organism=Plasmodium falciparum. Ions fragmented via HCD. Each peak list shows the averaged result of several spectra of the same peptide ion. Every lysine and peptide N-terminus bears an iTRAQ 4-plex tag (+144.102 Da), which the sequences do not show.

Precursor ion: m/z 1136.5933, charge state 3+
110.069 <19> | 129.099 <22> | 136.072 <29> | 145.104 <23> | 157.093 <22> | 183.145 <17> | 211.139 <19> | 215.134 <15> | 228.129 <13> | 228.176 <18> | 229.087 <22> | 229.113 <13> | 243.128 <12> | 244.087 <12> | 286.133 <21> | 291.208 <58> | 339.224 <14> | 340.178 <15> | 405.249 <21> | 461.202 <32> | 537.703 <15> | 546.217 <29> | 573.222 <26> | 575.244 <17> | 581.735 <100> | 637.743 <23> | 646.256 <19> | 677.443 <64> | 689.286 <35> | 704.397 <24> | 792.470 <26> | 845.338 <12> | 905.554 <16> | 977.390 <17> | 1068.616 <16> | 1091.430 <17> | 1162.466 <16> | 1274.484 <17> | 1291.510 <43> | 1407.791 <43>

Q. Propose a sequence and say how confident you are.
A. SNDNNSSNNAEIVGVEIVPLEYLDKNK
Est. probability: 0.99
Next best: n/a

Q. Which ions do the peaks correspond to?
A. y(3) (677.443) | y(1) (291.208) | y(9) (1407.791) | b(11) (1291.510) | b(5) (689.286) | b(3) (461.202) | Y immonium (136.072) | y(4) (792.470) | y(9)++ (704.397) | tag ion (145.104) | int(NN) (229.087) | int(VG-CO) (129.099) | int(VG) (157.093) | int(GVE) (286.133) | y(2) (405.249) | int(PL) (211.139) | int(PL-CO) (183.145) | b(4) (575.244) | b(9) (1091.430) | b(11)-NH3 (1274.484) | b(8) (977.390) | b(10) (1162.466) | y(6) (1068.616) | y(5) (905.554) | int(EI-CO) (215.134) | int(PLE) (340.178) | y(3)++ (339.224) | int(VE) (229.113) | int(EI) (243.128) | b(7)-H2O (845.338)

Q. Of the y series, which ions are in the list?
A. y1, y2, y3, y4, y5, y6 and y9.

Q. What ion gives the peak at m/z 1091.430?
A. m/z 1091.430 is assigned as b(9), that is, the first 9 residues (SNDNNSSNN), charge 1+.